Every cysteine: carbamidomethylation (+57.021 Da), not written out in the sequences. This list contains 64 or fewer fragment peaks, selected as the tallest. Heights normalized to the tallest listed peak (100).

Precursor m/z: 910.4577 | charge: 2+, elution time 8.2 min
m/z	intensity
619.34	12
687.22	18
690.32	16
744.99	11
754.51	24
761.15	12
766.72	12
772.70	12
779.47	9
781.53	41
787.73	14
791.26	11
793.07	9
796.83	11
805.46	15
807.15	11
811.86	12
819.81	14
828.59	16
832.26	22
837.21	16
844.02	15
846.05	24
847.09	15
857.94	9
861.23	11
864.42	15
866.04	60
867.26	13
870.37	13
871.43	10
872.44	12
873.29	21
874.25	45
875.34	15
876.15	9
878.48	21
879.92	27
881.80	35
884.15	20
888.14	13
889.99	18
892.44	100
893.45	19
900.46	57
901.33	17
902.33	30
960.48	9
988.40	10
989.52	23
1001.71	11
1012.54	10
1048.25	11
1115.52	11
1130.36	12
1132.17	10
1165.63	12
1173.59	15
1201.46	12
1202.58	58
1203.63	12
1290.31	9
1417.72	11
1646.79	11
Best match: [+42.0106]-SESGSKSSQPLASKQEK 0.99
Intensity explained: 23%
Cleavages seen: 8 of 16
Measured neutral mass: 1818.901 Da
Residues the ladder does not order: S3-G4, S5-K6, S8-Q9, P10-L11, S13-K17
Marked peaks: 619.34 is y5+ | 687.22 is b7-H2O+ | 690.32 is y6+ | 781.53 is y15++ | 846.05 is y16++ | 900.46 is y8+ | 1115.52 is y10+ | 1130.36 is b11+ | 1201.46 is b12+ | 1202.58 is y11+ | 1203.63 is y11+ M+1 | 1417.72 is y13+

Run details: The sample is from Mus musculus. Experimental condition: material: pulmonary artery smooth muscle cells; genotype: BMPR2 mutant, PERK conditional knockout; treatment: hypoxia. The digesting enzyme was trypsin. Spectrometer: Orbitrap Fusion ETD. Fragment masses are of low resolution, good to about 0.5 m/z.